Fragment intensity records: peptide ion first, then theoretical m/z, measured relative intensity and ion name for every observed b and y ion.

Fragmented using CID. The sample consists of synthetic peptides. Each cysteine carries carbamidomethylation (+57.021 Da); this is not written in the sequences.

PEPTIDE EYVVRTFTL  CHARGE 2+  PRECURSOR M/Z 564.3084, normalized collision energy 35
233.150, 66 = y2;
293.113, 19 = b2;
324.179, 1 = b5^2;
380.218, 10 = y3;
392.182, 14 = b3;
418.255, 10 = y7^2;
448.237, 1 = b7^2;
481.266, 35 = y4;
491.250, 8 = b4;
498.761, 26 = b8^2;
499.787, 11 = y8^2;
637.367, 100 = y5;
647.351, 11 = b5;
736.435, 59 = y6;
748.399, 5 = b6;
835.504, 41 = y7;
895.467, 26 = b7;
996.515, 7 = b8;
998.567, 1 = y8

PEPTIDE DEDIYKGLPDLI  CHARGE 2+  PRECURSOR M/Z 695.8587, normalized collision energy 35
245.077, 6 = b2;
245.186, 6 = y2;
360.104, 12 = b3;
360.213, 12 = y3;
378.237, 1 = y7^2;
411.187, 1 = b7^2;
457.266, 67 = y4;
459.768, 1 = y8^2;
473.188, 9 = b4;
516.256, 1 = b9^2;
516.310, 1 = y9^2;
570.350, 3 = y5;
573.769, 7 = b10^2;
573.824, 7 = y10^2;
627.371, 6 = y6;
630.311, 43 = b11^2;
636.251, 9 = b5;
638.345, 3 = y11^2;
755.466, 7 = y7;
764.346, 4 = b6;
821.368, 2 = b7;
918.529, 27 = y8;
934.452, 100 = b8;
1031.504, 4 = b9;
1031.614, 4 = y9;
1146.531, 17 = b10;
1146.641, 17 = y10;
1259.615, 5 = b11;
1275.683, 1 = y11

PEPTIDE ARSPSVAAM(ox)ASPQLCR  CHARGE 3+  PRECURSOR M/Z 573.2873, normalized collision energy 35
168.078, 1 = y2^2;
175.119, 3 = y1;
224.620, 1 = y3^2;
228.146, 1 = b2;
250.135, 1 = b5^2;
299.669, 1 = b6^2;
315.178, 2 = b3;
335.150, 11 = y2;
335.188, 11 = b7^2;
337.176, 27 = y5^2;
370.706, 13 = b8^2;
380.692, 14 = y6^2;
412.230, 3 = b4;
416.211, 4 = y7^2;
444.224, 39 = b9^2;
448.234, 10 = y3;
479.742, 57 = b10^2;
489.728, 16 = y8^2;
523.258, 100 = b11^2;
525.247, 12 = y9^2;
571.785, 1 = b12^2;
576.292, 1 = y4;
598.331, 5 = b6;
610.300, 1 = y11^2;
635.814, 12 = b13^2;
669.368, 8 = b7;
673.345, 84 = y5;
692.356, 16 = b14^2;
702.342, 2 = y13^2;
740.405, 11 = b8;
760.377, 36 = y6;
772.371, 19 = b15^2;
831.414, 19 = y7;
887.440, 5 = b9;
958.477, 6 = b10;
978.450, 5 = y8;
1045.510, 8 = b11;
1049.487, 1 = y9;
1120.524, 1 = y10;
1142.562, 1 = b12;
1383.705, 1 = b14

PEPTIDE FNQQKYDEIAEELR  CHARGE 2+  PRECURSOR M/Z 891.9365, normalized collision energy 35
262.119, 1 = b2;
288.203, 7 = y2;
390.177, 6 = b3;
417.246, 7 = y3;
430.230, 1 = y7^2;
462.714, 1 = b7^2;
518.236, 6 = b4;
527.235, 12 = b8^2;
546.288, 8 = y4;
569.275, 2 = y9^2;
617.325, 24 = y5;
619.296, 1 = b10^2;
633.322, 4 = y10^2;
646.331, 6 = b5;
697.352, 6 = y11^2;
730.409, 18 = y6;
748.339, 1 = b12^2;
761.381, 5 = y12^2;
809.394, 13 = b6;
818.402, 17 = y13^2;
859.452, 39 = y7;
924.421, 13 = b7;
974.479, 43 = y8;
1053.464, 6 = b8;
1137.542, 100 = y9;
1166.548, 9 = b9;
1237.585, 9 = b10;
1265.637, 48 = y10;
1366.627, 8 = b11;
1393.696, 11 = y11;
1495.670, 6 = b12;
1521.754, 2 = y12;
1608.754, 6 = b13;
1635.797, 1 = y13

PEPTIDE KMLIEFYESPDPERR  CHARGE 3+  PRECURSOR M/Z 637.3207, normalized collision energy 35
187.117, 1 = b3^2;
230.635, 1 = y3^2;
260.143, 1 = b2;
279.161, 23 = y4^2;
308.180, 1 = b5^2;
331.220, 3 = y2;
336.675, 1 = y5^2;
373.227, 1 = b3;
385.201, 1 = y6^2;
428.717, 24 = y7^2;
463.246, 1 = b7^2;
486.311, 2 = b4;
493.239, 1 = y8^2;
557.315, 15 = y4;
571.284, 1 = b9^2;
574.770, 4 = y9^2;
615.353, 8 = b5;
619.810, 3 = b10^2;
648.304, 8 = y10^2;
672.342, 1 = y5;
677.323, 1 = b11^2;
712.826, 17 = y11^2;
762.422, 1 = b6;
769.368, 13 = y12^2;
769.395, 13 = y6;
790.371, 1 = b13^2;
825.910, 66 = y13^2;
856.427, 2 = y7;
868.422, 3 = b14^2;
891.430, 100 = y14^2;
925.485, 1 = b7;
985.470, 1 = y8;
1054.528, 6 = b8;
1141.560, 1 = b9;
1148.533, 1 = y9;
1238.613, 1 = b10;
1295.601, 1 = y10;
1353.640, 6 = b11;
1424.644, 1 = y11;
1537.728, 1 = y12;
1579.735, 1 = b13

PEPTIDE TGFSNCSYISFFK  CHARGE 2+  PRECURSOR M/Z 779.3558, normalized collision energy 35
294.181, 43 = y2;
306.145, 10 = b3;
393.177, 7 = b4;
402.718, 1 = y6^2;
441.250, 38 = y3;
446.234, 1 = y7^2;
507.220, 12 = b5;
526.250, 4 = y8^2;
528.282, 100 = y4;
583.271, 6 = y9^2;
626.787, 7 = y10^2;
641.366, 62 = y5;
667.250, 11 = b6;
700.321, 66 = y11^2;
728.832, 11 = y12^2;
754.282, 7 = b7;
804.429, 30 = y6;
891.461, 69 = y7;
917.346, 13 = b8;
1030.430, 28 = b9;
1051.492, 62 = y8;
1117.462, 19 = b10;
1165.535, 52 = y9;
1252.567, 87 = y10;
1264.530, 48 = b11;
1399.635, 3 = y11;
1411.599, 19 = b12

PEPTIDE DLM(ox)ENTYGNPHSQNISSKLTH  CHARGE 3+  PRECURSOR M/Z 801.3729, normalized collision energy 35
229.118, 1 = b2;
257.124, 2 = y2;
293.171, 1 = y5^2;
370.208, 1 = y3;
376.154, 12 = b3;
393.229, 1 = y7^2;
450.251, 1 = y8^2;
498.303, 1 = y4;
505.196, 9 = b4;
514.280, 1 = y9^2;
557.796, 4 = y10^2;
585.336, 3 = y5;
619.239, 8 = b5;
644.767, 1 = b11^2;
672.367, 13 = y6;
674.852, 52 = y12^2;
720.287, 51 = b6;
731.873, 27 = y13^2;
760.384, 70 = y14^2;
785.452, 3 = y7;
809.334, 2 = b14^2;
841.916, 49 = y15^2;
883.350, 17 = b7;
892.440, 84 = y16^2;
899.495, 4 = y8;
909.392, 1 = b16^2;
949.461, 100 = y17^2;
952.908, 1 = b17^2;
1013.982, 58 = y18^2;
1016.955, 2 = b18^2;
1027.553, 2 = y9;
1054.415, 8 = b9;
1073.497, 5 = b19^2;
1087.500, 41 = y19^2;
1114.585, 8 = y10;
1124.021, 16 = b20^2;
1151.467, 1 = b10;
1251.644, 1 = y11;
1288.526, 1 = b11;
1348.697, 2 = y12;
1375.558, 1 = b12;
1462.740, 1 = y13;
1503.617, 1 = b13;
1519.761, 1 = y14;
1617.660, 1 = b14;
1730.744, 1 = b15;
1783.872, 1 = y16;
1817.776, 1 = b16;
1897.915, 1 = y17